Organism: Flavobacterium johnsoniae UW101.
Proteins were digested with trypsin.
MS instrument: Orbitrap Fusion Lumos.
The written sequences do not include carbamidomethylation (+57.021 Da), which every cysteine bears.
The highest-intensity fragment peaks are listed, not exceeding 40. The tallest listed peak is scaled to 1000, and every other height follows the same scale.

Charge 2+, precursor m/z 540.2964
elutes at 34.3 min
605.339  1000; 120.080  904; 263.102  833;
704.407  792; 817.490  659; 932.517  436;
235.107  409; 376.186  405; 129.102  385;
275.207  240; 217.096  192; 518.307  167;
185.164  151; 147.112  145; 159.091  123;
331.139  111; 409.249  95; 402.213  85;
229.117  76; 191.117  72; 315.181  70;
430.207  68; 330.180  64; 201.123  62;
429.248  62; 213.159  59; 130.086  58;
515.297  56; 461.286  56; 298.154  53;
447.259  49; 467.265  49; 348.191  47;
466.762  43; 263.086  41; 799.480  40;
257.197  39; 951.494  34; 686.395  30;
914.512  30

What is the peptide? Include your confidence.
FDLVSGWKK
Reliability: very strong

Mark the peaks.
ion	m/z
F immonium	120.080
y1-18	129.102
y1-17	130.086
y1	147.112
W immonium	159.091
LV-28 internal	185.164
DL-28 internal	201.123
LV internal	213.159
DL internal	229.117
a2	235.107
y2-18	257.197
b2	263.102
y2	275.207
WK internal	315.181
SGW internal	331.139
a3	348.191
b3	376.186
y7^2+	409.249
VSGW internal	430.207
y3	461.286
y8^2+	466.762
y8^2+ isotope	467.265
y4	518.307
y5	605.339
y6-18	686.395
y6	704.407
y7-18	799.480
y7	817.490
y8-18	914.512
y8	932.517